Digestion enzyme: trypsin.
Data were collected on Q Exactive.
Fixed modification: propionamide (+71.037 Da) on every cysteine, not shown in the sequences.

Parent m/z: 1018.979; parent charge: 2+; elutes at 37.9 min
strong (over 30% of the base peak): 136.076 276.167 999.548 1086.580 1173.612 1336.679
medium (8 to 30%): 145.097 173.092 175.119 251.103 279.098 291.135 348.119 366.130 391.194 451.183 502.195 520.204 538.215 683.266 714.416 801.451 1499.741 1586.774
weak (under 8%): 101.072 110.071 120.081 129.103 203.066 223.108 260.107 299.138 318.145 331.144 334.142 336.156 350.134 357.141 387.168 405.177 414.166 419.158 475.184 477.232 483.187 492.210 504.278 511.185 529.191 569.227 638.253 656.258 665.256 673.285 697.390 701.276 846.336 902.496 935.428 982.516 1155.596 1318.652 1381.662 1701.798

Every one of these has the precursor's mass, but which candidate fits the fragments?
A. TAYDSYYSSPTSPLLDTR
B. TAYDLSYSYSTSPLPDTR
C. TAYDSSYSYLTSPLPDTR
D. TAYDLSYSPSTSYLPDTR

Best fit: A
For the b and y ions, the match counts are 19 for A, 8 for B, 11 for C and 8 for D.

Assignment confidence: 99%
Annotated peaks:
  175.12 y1
  276.17 y2
  391.19 y3
  504.28 y4
  714.42 y6
  801.45 y7
  902.50 y8
  999.55 y9
  1086.58 y10
  1173.61 y11
  1336.68 y12
  1499.74 y13
  1586.77 y14
  1701.80 y15
  173.09 b2
  336.16 b3
  451.18 b4
  538.22 b5
  701.28 b6
  697.39 y6-NH3
  982.52 y9-NH3
  1155.60 y11-H2O
  318.15 b3-H2O
  520.20 b5-H2O
  683.27 b6-H2O
  846.34 b7-H2O
  145.10 a2
  673.29 a6
  203.07 internal-DS
  223.11 internal-SY-CO
  251.10 internal-SY
  279.10 internal-YD
  348.12 internal-YDS-H2O
  350.13 internal-AYD
  366.13 internal-YDS
  414.17 internal-SYY
  529.19 internal-YDSY
  136.08 Y immonium